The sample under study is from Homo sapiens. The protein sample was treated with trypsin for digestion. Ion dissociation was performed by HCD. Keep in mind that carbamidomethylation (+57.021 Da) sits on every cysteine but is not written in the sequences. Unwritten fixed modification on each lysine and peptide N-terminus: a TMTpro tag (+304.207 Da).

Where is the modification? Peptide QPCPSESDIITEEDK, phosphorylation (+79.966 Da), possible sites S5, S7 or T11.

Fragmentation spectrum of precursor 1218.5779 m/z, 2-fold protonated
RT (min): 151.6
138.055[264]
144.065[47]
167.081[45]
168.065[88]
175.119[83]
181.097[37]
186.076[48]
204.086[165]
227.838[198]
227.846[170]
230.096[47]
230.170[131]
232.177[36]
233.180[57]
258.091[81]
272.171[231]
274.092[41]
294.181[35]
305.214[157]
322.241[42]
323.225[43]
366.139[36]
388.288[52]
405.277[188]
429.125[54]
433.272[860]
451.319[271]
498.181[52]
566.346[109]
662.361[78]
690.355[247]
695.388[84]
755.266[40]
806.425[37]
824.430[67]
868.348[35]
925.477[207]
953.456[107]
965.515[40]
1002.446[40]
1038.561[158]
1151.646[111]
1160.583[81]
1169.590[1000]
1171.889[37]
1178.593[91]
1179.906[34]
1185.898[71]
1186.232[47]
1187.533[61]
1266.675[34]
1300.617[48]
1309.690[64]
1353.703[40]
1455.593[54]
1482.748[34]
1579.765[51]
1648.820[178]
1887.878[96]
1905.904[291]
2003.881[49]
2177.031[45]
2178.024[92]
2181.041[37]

The evidence from y(9) at 1353.703 and y(10) at 1482.748 fits S5 and not S7. Evidence: y(5) at 925.477, y(6) at 1038.561 and y(7) at 1151.646. Fits S5. Does not fit T11. Site = S5; peptide = QPCPS(ph)ESDIITEEDK.

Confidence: almost certain, 99%
Interpreted peaks: 1169.590 prec-H3PO4²⁺, 433.272 b(1), 1905.904 y(14)-H3PO4, 451.319 y(1), 690.355 b(3), 925.477 y(5), 405.277 a(1), 1648.820 y(12)-H3PO4, 1038.561 y(6), 305.214 whole tag, 1151.646 y(7), 566.346 y(2), 953.456 y(14)-H3PO4²⁺, 695.388 y(3), 258.091 internal-PC, 662.361 a(3), 824.430 y(4), 1187.533 b(8)-H3PO4, 2003.881 y(14), 1300.617 b(9)-H3PO4, 230.096 internal-PC-CO, 1353.703 y(9), 1002.446 y(14)²⁺, 806.425 y(4)-H2O, 1482.748 y(10), 1266.675 y(8)